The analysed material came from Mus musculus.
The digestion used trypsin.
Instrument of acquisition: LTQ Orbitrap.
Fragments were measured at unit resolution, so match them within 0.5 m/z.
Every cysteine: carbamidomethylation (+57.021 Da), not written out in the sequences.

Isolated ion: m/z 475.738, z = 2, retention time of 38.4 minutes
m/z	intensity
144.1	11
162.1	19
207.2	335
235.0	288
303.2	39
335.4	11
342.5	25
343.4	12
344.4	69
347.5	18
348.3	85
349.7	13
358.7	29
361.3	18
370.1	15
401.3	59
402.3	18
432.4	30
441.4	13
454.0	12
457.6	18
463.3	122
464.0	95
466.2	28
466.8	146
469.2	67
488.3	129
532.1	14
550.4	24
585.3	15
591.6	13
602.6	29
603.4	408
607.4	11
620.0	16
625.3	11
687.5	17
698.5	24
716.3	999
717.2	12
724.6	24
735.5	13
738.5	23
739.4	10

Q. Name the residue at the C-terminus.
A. R, arginine.

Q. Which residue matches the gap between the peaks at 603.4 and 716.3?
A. gap=112.9; residue=leucine or isoleucine (L/I); residue mass=113.1

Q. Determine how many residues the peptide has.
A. Its length is 8 residues.

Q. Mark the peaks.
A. y6 = 716.3; y5 = 603.4; a2 = 207.2; b2 = 235.0; p-H2O 2+ = 466.8; y4 = 488.3; b4 = 463.3; b3 = 348.3; y2 = 344.4; y3 = 401.3; y7 2+ = 432.4; y6 2+ = 358.7; b5 = 550.4; y6-H2O = 698.5; y3 iso1 = 402.3; y6 iso1 = 717.2

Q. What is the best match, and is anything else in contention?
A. SFLDSGYR[Label:13C(6)], very strong

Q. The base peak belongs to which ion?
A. You are looking at y6 at m/z 716.3, which corresponds to the last 6 residues (LDSGYR), charge 1+.

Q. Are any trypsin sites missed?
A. No.

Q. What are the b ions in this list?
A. b2, b3, b4 and b5.

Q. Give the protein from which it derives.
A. Vinculin (Vcl, Q64727), residues 816 to 823.